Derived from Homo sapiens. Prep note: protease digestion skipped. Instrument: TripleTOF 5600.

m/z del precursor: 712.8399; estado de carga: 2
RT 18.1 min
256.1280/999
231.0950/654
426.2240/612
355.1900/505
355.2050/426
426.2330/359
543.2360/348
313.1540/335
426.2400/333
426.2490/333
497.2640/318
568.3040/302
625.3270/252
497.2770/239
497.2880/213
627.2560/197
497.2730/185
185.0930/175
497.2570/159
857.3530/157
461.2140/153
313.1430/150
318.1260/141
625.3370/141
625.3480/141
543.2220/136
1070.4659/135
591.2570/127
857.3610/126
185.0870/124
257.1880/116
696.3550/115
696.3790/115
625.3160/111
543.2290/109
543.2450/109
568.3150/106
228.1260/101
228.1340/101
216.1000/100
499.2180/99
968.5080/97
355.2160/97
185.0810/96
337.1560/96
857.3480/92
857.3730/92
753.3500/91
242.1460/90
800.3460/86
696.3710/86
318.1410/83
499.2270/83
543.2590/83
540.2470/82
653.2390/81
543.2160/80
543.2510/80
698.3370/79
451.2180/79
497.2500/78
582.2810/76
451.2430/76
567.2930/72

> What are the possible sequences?
(+42.01)-AAAVAAAGAGEPQSPD
Estimated confidence: very strong, 99%
Not ruled out: none

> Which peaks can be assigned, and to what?
185.0930 b2 | 228.1340 a3 | 231.0950 y2 | 256.1280 b3 | 318.1260 y3 | 426.2330 b5 | 497.2730 b6 | 543.2450 y5 | 568.3040 b7 | 625.3270 b8 | 696.3710 b9 | 800.3460 y8 | 857.3610 y9 | 1070.4659 y12